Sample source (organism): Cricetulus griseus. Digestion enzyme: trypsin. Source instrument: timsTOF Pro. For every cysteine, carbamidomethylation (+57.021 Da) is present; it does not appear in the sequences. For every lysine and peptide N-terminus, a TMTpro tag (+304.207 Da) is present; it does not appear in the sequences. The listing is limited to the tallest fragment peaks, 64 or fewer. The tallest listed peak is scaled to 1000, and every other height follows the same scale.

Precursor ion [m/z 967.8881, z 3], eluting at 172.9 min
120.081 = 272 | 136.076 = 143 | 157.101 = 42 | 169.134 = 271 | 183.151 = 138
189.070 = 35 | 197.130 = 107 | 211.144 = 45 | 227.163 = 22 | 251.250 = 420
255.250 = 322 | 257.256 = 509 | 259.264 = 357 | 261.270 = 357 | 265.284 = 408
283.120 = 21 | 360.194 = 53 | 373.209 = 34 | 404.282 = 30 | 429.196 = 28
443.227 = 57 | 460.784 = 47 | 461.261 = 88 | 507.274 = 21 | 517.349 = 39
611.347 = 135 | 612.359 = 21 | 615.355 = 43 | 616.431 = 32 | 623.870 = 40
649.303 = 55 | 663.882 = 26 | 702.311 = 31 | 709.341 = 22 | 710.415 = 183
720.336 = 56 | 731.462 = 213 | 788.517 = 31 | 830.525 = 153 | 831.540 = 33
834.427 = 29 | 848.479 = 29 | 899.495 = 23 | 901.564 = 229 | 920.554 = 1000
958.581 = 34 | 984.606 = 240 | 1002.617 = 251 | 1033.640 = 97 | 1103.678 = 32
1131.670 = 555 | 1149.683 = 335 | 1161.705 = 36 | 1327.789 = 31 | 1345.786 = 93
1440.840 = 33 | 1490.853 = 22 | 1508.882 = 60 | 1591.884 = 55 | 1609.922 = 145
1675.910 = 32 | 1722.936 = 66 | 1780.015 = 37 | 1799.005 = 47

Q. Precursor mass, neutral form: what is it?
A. Taking the proton mass 1.00728 off the m/z and then multiplying by 3 gives 2900.642 Da.

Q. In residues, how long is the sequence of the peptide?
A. Residues: 21.

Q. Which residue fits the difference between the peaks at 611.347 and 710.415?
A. Peak-to-peak difference 99.068; matches valine (V), residue mass 99.068.

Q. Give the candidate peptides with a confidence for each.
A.
* VLVDVATFPVYTMGAIPIVCK (99%)

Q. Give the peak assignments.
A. 120.081 F immonium, 136.076 Y immonium, 169.134 internal PV-CO, 183.151 internal IP-CO, 189.070 internal MG, 197.130 internal PV, 211.144 internal IP, 360.194 internal PVY, 404.282 b1, 460.784 y5^2, 611.347 y2, 616.431 b3, 649.303 internal PVYTMG, 710.415 y3, 731.462 b4, 830.525 b5, 901.564 b6, 920.554 y5, 984.606 b7-H2O, 1002.617 b7, 1033.640 y6, 1131.670 b8-H2O, 1149.683 b8, 1161.705 y8, 1327.789 b10-H2O, 1345.786 b10, 1490.853 b11-H2O, 1508.882 b11, 1591.884 b12-H2O, 1609.922 b12, 1722.936 b13-H2O